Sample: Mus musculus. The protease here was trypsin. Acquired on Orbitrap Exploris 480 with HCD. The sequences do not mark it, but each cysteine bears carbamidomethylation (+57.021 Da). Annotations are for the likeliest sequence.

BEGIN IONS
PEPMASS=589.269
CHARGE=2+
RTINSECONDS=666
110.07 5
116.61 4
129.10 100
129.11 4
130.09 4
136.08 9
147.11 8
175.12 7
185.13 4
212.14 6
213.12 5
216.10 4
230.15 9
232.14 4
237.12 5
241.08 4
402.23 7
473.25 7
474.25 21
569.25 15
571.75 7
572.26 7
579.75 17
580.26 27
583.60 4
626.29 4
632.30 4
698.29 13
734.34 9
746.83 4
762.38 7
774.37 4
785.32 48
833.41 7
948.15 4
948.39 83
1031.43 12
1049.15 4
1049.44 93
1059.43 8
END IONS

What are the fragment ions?
175.12  y1 +R
569.25  y4 +FCS
698.29  y5 +E
785.32  y6 +S
948.39  y7 +Y
1049.44  y8 +T
230.15  b2 +KT
1031.43  y8-18
212.14  b2-18
213.12  b2-17
580.26  parent-18^2
129.11  imm R
136.08  imm Y

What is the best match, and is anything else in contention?
  KTYSEFCSR - 0.99

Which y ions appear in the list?
y1, y4, y5, y6, y7 and y8.

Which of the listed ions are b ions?
b2.

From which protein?
Rho guanine nucleotide exchange factor 2 (Arhgef2, Q60875), residues 337 to 345.

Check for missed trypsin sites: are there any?
Yes, 1: after K1.